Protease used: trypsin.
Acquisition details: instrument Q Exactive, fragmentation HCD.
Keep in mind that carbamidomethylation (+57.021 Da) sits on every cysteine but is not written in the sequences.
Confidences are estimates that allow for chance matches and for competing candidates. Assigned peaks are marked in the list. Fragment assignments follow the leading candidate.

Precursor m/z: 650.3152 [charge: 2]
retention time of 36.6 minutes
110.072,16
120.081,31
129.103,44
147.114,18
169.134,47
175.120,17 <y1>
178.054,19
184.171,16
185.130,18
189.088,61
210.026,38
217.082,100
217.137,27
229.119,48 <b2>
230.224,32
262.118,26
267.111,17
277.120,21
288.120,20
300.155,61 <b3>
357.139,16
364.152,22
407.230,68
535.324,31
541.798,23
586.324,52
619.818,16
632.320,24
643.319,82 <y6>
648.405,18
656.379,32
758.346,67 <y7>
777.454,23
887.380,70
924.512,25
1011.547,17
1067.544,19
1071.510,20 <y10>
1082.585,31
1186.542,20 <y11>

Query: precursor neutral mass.
The calculation (m/z − 1.00728) × 2 returns 1298.616 Da.

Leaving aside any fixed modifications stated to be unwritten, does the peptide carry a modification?
The answer is no.

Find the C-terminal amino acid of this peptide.
That is arginine (R).

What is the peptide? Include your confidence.
LDALEDGPNEAR 99%